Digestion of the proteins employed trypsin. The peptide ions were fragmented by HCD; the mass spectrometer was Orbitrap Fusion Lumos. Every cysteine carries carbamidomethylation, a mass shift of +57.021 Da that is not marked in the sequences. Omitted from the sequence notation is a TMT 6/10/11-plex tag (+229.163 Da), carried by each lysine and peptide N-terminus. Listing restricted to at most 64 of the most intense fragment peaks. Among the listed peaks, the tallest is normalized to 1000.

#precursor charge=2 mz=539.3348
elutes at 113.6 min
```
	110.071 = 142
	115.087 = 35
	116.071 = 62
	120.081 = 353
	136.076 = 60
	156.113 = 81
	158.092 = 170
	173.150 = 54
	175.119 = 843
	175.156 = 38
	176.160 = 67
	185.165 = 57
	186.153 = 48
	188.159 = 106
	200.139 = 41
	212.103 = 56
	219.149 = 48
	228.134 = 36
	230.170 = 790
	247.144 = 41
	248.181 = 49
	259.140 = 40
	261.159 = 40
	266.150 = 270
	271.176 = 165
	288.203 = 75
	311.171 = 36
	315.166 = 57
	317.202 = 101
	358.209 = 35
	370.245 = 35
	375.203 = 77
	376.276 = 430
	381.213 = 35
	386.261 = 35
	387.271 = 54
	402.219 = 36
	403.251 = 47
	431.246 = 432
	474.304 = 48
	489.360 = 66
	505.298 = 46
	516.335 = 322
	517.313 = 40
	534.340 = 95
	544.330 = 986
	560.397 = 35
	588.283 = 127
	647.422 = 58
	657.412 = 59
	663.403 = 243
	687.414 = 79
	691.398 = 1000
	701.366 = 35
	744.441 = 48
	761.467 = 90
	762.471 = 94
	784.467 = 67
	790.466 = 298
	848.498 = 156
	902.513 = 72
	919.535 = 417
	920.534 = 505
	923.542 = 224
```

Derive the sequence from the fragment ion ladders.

Converting the precursor at m/z 539.3348 (2+) to neutral mass gives 1076.655 Da.

Take water plus a proton (19.018) as the start and read the y series from the C-terminus:
y1 175.119: +156.101 = R
y2 288.203: +113.084 = L/I
y3 387.271: +99.068 = V
y4 534.340: +147.069 = F
y5 647.422: +113.082 = L/I
y6 761.467: +114.045 = N
Step from the final y ion to the whole peptide (MH+): 316.20 = S with the terminal +229.16

b ladder, starting at 1.007 for a proton, read from the N-terminus:
b1 317.202: +316.195 = S with the terminal +229.16
b2 431.246: +114.044 = N
b3 544.330: +113.084 = L/I
b4 691.398: +147.068 = F
b5 790.466: +99.068 = V
Mass difference, last b ion to MH+ minus H2O: 269.19 = a gap (could be L/I + R, in either order)

matched_peptide = SNLFVLR; calculated_mass = 1076.655 Da. Caveat: nothing in these steps tells L from I.

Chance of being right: 0.99
Ion assignments: imm(F) at 120.081, y1-NH3 at 158.092, y1 at 175.119, int(NL-CO) at 200.139, int(FV-CO) at 219.149, int(NL) at 228.134, tag ion at 230.170, int(FV) at 247.144, int(LF) at 261.159, y2-NH3 at 271.176, y2 at 288.203, b1 at 317.202, y3-NH3 at 370.245, int(NLF) at 375.203, y3 at 387.271, a2 at 403.251, b2 at 431.246, a3 at 516.335, y4-NH3 at 517.313, y4 at 534.340, b3 at 544.330, y5 at 647.422, a4 at 663.403, b4 at 691.398, y6-NH3 at 744.441, y6 at 761.467, a5 at 762.471, b5 at 790.466